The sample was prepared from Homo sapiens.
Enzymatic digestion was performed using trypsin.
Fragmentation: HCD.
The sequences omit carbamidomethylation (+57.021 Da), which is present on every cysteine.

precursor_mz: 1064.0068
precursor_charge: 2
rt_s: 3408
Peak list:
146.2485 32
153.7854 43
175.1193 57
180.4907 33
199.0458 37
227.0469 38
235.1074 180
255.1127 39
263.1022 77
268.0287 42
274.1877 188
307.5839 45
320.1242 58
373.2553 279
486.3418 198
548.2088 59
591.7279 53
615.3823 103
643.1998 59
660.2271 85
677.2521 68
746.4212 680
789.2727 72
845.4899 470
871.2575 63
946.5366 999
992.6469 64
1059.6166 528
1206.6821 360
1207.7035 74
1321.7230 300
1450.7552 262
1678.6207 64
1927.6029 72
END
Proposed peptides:
* DFGNNEEDFLTVMEIVVR (99%)
Formula: C93H143N23O32S | Matched intensity: 87% | Cleavages seen: 15 of 17
Identified fragments:
175.1193,y1
274.1877,y2
373.2553,y3
486.3418,y4
615.3823,y5
746.4212,y6
845.4899,y7
946.5366,y8
1059.6166,y9
1206.6821,y10
1321.7230,y11
1450.7552,y12
263.1022,b2
320.1242,b3
548.2088,b5
677.2521,b6
660.2271,b6-NH3
789.2727,b7-NH3
235.1074,a2